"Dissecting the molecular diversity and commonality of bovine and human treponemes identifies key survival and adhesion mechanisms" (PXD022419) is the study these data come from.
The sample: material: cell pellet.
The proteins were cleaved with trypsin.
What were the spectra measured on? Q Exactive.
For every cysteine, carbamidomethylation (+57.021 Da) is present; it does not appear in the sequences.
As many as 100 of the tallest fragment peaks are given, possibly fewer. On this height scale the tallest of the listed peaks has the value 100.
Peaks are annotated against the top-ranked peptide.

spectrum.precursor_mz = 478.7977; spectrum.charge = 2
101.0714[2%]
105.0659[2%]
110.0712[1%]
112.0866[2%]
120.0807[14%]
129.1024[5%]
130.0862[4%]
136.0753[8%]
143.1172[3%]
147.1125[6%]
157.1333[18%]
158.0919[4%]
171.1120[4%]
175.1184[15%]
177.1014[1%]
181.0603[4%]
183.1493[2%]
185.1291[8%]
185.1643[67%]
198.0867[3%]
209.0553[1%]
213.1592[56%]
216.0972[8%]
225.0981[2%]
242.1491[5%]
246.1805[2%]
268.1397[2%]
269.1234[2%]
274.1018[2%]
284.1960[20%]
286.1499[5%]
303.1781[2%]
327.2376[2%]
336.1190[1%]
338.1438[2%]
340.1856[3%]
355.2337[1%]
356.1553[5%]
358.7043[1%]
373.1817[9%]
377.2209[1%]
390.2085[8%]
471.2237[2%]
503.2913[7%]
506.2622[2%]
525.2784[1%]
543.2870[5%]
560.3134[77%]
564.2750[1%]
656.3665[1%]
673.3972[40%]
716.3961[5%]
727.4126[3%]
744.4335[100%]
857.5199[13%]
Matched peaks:
175.1184	y1 +R
303.1781	y2 +Q
390.2085	y3 +S
503.2913	y4 +I
560.3134	y5 +G
673.3972	y6 +I
744.4335	y7 +A
857.5199	y8 +L
213.1592	b2 +VL
284.1960	b3 +A
158.0919	y1-NH3
286.1499	y2-NH3
373.1817	y3-NH3
543.2870	y5-NH3
656.3665	y6-NH3
727.4126	y7-NH3
185.1643	a2
143.1172	internal IG-CO
157.1333	internal LA-CO
171.1120	internal IG
185.1291	internal LA
198.0867	internal SQ-H2O
216.0972	internal SQ
242.1491	internal AIG
355.2337	internal LAIG
101.0714	imm(Q)
112.0866	imm(R-NH3)
Shortlist:
* VLAIGISQR - 0.99
Chemical formula: C42H77N13O12
Precursor mass error: -0.6 ppm
Observed mass: 955.581 Da
Order not shown by the fragments: none